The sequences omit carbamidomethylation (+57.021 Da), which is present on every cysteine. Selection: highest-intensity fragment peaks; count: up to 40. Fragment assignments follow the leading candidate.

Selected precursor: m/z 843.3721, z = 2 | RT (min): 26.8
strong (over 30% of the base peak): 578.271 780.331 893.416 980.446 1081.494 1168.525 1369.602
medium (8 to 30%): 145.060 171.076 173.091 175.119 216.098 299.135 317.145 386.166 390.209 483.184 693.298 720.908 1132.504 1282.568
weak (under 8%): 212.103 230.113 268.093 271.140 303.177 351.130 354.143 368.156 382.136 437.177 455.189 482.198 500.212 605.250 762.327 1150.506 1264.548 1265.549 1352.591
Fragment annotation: 780.33 (y7), 578.27 (y5), 980.45 (y9), 1081.49 (y10), 1168.53 (y11), 893.42 (y8), 1369.60 (y13), 1282.57 (y12), 390.21 (y3), 216.10 (b3), 693.30 (y6), 145.06 (b2), 175.12 (y1), 317.15 (b4), 299.14 (b4-H2O), 173.09 (internal AT), 386.17 (b5-H2O), 1265.55 (y12-NH3), 1150.51 (y11-H2O), 1264.55 (y12-H2O), 230.11 (internal GAT), 500.21 (b6-H2O), 605.25 (b7), 212.10 (internal GAT-H2O), 303.18 (y2)
Putative peptide: SGATSNSTSISDGMSQR - 99%
Molecular formula: C63H108N22O30S; Share of listed intensity explained: 86%; Order taken from the database: S1-G2, G13-M14

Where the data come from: Proteins were cut into peptides with trypsin. Data were collected on Orbitrap Fusion.